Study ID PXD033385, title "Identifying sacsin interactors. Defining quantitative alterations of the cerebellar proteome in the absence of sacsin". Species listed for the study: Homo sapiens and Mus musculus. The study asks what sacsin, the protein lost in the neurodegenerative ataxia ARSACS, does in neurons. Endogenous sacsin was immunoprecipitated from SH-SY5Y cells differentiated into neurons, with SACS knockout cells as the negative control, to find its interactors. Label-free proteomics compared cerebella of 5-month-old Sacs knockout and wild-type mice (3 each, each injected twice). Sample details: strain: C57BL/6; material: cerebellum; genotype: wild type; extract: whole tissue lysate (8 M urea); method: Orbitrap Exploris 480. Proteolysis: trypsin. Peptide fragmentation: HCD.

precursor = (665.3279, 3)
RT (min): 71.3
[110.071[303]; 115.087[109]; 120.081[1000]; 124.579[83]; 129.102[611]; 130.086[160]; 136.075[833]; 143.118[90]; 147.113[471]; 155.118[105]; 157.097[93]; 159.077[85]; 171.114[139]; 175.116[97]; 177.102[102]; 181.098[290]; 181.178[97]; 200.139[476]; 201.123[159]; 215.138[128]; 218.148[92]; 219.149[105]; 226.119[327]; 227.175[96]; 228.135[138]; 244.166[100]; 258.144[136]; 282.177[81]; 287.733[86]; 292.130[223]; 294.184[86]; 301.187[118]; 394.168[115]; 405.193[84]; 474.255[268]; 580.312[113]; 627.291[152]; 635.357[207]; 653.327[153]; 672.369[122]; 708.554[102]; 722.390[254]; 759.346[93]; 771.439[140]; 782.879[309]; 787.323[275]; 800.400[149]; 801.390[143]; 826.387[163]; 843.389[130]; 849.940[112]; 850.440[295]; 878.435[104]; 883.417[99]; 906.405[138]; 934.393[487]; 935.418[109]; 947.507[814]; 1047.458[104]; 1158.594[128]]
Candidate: SSAMHLC[+57.0215]FLPQSPLMFK
Match confidence: confident
Competing matches: n/a
Modifications: carbamidomethylation on C7
Elemental formula: C90H140N22O23S3
Theoretical neutral mass: 1992.9624 Da
Precursor error: -0.3 ppm
Intensity explained: 48%
Bonds covered: 9 of 16
Interpreted peaks:
110.071: H immonium
120.081: F immonium
129.102: y1-H2O+
130.086: y1-NH3+
147.113: y1+
159.077: internal SA
226.119: internal PQ
294.184: y2+
394.168: b7++
474.255: y8++
627.291: b6+
635.357: y5+
722.390: y6+
787.323: b7+
850.440: y7+
934.393: b8+
947.507: y8+